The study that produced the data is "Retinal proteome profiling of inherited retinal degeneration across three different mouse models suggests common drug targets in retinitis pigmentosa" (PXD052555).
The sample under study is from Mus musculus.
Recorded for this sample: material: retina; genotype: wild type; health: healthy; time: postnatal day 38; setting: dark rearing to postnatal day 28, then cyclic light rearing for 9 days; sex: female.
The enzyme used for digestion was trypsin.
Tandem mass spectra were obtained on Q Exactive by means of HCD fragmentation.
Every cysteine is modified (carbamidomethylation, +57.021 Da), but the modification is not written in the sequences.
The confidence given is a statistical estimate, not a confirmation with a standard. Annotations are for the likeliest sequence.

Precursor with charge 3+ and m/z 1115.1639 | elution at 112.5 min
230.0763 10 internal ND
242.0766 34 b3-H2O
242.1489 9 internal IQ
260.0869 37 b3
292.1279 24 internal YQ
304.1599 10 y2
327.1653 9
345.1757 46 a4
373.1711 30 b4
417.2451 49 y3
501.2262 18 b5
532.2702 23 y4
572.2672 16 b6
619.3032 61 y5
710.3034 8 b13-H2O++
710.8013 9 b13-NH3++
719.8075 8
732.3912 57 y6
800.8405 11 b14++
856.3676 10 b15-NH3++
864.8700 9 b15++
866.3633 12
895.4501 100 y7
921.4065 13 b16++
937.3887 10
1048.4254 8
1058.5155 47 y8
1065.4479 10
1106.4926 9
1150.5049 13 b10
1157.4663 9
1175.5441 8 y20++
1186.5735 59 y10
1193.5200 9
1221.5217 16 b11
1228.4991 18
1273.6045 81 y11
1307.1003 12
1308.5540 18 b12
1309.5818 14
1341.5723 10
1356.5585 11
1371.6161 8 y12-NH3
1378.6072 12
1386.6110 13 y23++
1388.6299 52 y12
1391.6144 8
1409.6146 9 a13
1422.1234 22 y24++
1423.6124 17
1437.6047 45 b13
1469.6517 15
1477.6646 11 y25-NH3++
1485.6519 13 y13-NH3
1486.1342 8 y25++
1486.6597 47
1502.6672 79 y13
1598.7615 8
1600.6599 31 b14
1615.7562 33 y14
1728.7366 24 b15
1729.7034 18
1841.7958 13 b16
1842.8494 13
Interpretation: DSGIQACFDRASEYQLNDSAGYYLSDLER (0.99)
Modified residues: only the fixed ones | Elemental formula: C142H211N39O53S | Backbone bonds with an ion: 22 of 28 | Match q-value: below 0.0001